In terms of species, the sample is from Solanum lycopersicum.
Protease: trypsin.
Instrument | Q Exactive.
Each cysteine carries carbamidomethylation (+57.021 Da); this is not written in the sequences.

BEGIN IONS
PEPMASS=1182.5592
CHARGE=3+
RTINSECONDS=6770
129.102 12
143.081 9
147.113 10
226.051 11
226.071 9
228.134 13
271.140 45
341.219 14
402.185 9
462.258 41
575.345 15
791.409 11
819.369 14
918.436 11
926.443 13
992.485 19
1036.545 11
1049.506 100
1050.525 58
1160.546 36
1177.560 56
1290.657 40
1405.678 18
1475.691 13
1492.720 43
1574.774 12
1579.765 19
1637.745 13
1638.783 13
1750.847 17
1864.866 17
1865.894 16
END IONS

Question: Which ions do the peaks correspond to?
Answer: y1-H2O+ (129.10) | b2+ (143.08) | y1+ (147.11) | b3+ (271.14) | b4+ (402.19) | y4+ (462.26) | y5+ (575.35) | y7+ (791.41) | b15++ (819.37) | b17++ (926.44) | y9+ (992.49) | y10+ (1049.51) | y11-NH3+ (1160.55) | y11+ (1177.56) | y12+ (1290.66) | y13+ (1405.68) | y14-NH3+ (1475.69) | y14+ (1492.72) | b15+ (1637.75) | b16+ (1750.85)

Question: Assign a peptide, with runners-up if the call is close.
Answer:
1) AAQMEGEVSQLQHDLITAMSDIQGSNSELSEVK: 0.99